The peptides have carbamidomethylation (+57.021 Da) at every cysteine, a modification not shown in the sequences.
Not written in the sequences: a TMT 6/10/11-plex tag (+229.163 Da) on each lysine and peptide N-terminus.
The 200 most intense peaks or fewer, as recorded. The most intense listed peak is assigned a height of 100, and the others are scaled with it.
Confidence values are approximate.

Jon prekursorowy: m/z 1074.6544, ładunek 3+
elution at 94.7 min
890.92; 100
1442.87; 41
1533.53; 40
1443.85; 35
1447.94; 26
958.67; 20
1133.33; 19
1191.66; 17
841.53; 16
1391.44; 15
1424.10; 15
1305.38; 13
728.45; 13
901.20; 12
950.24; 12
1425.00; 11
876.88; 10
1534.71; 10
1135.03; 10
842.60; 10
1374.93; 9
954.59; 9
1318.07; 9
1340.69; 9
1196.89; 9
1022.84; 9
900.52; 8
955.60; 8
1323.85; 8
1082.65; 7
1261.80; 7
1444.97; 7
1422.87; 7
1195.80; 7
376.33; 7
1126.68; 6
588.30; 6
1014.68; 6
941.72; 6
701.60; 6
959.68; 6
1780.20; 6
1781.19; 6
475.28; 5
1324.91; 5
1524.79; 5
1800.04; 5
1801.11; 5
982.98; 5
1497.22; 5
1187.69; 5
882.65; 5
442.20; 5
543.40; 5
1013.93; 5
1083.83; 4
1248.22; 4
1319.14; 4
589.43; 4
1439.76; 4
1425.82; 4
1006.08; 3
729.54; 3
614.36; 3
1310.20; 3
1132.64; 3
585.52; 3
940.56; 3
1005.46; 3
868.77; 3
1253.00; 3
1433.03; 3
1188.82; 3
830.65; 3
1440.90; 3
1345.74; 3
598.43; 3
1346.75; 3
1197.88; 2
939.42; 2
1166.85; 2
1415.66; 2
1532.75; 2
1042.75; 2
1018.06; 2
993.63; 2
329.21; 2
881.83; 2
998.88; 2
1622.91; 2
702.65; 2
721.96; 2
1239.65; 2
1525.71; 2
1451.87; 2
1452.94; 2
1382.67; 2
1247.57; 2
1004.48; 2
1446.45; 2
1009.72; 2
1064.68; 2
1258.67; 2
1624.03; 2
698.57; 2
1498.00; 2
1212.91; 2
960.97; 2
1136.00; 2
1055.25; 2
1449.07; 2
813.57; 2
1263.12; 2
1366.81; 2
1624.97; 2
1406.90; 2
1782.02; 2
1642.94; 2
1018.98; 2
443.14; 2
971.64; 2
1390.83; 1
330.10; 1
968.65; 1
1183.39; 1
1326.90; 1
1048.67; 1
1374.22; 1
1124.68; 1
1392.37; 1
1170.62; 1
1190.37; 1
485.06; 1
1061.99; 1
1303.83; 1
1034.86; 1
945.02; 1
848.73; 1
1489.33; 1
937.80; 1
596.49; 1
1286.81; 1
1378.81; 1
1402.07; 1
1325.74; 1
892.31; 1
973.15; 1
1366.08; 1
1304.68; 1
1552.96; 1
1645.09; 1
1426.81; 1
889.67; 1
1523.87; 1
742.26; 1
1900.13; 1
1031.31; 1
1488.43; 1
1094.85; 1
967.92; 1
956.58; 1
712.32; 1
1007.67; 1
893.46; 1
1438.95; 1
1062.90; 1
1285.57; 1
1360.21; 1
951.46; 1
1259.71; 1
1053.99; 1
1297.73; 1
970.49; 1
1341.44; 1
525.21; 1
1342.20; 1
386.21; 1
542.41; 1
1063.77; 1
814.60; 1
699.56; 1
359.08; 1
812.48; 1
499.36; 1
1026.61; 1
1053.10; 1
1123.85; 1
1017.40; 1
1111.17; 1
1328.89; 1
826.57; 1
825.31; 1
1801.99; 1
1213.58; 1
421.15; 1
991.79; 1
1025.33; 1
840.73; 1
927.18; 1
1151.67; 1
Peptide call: VITANILQLQVKPSANDQELLVK
Confidence: secure, 99%
Modified residues: only the fixed ones | Matched intensity: 50% | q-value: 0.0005 | Precursor neutral mass: 3220.941 Da | Stretches of unproven order: I2-T3, S14-A15, N16-D17
Matched peaks:
ion	m/z
b(1)	329.21
y(1)	376.33
y(2)	475.28
b(3)	543.40
b(4)	614.36
y(4)	701.60
y(4)+i	702.65
y(11)^2	721.96
b(5)	728.45
b(5)+i	729.54
y(5)	830.65
b(6)	841.53
b(6)+i	842.60
b(12)^2	890.92
y(12)^2	900.52
y(6)-18	940.56
y(13)^2	950.24
b(7)	954.59
y(6)	958.67
y(6)+i	959.68
b(15)^2	1018.06
b(8)	1082.65
b(8)+i	1083.83
b(17)^2	1132.64
y(16)^2	1135.03
y(8)	1187.69
y(8)+i	1188.82
y(17)^2	1191.66
b(9)	1195.80
b(18)^2	1196.89
b(20)^2	1318.07
b(10)	1323.85
b(10)+i	1324.91
y(20)^2	1340.69
y(10)	1345.74
y(10)+i	1346.75
b(11)	1422.87
b(22)^2	1424.10
y(11)	1442.87
y(11)+i	1443.85
b(12)	1780.20
b(12)+i	1781.19
y(12)	1800.04
y(12)+i	1801.11

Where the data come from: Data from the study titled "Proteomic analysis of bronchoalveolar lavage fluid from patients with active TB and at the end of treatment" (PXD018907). The sample derives from Homo sapiens. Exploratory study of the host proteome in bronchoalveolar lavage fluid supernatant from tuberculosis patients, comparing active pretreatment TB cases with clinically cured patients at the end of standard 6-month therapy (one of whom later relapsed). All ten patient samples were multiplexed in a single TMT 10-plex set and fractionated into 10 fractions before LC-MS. Experimental condition: material: bronchoalveolar lavage fluid supernatant; mixed groups: active TB pretreatment and end of treatment in one TMT set; extract: albumin and IgG depleted, C18 StageTip fractionated peptides; fraction: fraction 9. The protease used was trypsin. Instrument: Orbitrap Fusion Lumos, CID. Fragments were measured at unit resolution, so match them within 0.5 m/z.